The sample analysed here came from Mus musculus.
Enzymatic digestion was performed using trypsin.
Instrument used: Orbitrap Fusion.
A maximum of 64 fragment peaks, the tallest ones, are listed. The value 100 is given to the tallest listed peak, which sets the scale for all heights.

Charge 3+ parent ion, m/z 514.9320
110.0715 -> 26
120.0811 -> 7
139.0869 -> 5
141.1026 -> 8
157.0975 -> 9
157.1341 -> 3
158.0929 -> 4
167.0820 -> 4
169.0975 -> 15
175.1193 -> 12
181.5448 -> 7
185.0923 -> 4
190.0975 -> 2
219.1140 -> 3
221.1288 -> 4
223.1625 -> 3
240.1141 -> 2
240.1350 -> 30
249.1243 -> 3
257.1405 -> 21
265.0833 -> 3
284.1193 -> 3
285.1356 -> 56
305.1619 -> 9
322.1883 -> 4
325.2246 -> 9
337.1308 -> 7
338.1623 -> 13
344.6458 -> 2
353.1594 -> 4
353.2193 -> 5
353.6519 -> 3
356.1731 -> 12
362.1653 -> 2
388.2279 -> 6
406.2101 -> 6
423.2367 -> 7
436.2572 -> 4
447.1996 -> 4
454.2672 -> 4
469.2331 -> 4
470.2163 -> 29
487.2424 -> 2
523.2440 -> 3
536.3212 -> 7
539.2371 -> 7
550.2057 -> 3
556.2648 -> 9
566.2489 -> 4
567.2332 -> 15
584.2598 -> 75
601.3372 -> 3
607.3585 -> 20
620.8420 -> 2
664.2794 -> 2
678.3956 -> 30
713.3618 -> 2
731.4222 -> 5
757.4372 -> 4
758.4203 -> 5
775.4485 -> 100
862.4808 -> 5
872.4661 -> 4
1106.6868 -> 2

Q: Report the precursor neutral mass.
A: In daltons, 1541.774, from (m/z − 1.00728) × 3.

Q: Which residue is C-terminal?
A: The residue is arginine (R).

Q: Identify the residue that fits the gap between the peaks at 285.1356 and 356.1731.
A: It works out to 71.0375, which fits alanine (A) (residue mass 71.0371).

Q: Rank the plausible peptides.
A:
1) HFANNPSPAALTFR [99%]

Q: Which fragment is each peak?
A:
775.4485 → y7
584.2598 → b5
285.1356 → b2
240.1350 → int. PAA
678.3956 → y6
470.2163 → b4
110.0715 → immonium H
257.1405 → a2
607.3585 → y5
169.0975 → int. PA
567.2332 → b5-NH3
338.1623 → b3-H2O
175.1193 → y1
356.1731 → b3
305.1619 → y2-NH3
157.0975 → int. PS-CO
556.2648 → a5
141.1026 → int. PA-CO
423.2367 → y3
120.0811 → immonium F
536.3212 → y4
406.2101 → y3-NH3
388.2279 → y7^2+
353.2193 → int. PAAL
862.4808 → y8
758.4203 → y7-NH3
167.0820 → int. PS-H2O
454.2672 → int. PAALT
158.0929 → y1-NH3
757.4372 → y7-H2O
322.1883 → y2
185.0923 → int. PS
447.1996 → int. FANN
221.1288 → int. TF-CO
566.2489 → b5-H2O
249.1243 → int. TF
219.1140 → int. FA
284.1193 → b5-NH3^2+
601.3372 → int. PAALTF
664.2794 → b6-NH3

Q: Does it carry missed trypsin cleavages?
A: No site was missed.

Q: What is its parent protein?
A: SH3-containing GRB2-like protein 3-interacting protein 1 (Sgip1, Q8VD37), residues 579 to 592.

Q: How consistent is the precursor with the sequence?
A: The mass error is +0.2 ppm, as the calculated m/z is 514.9319.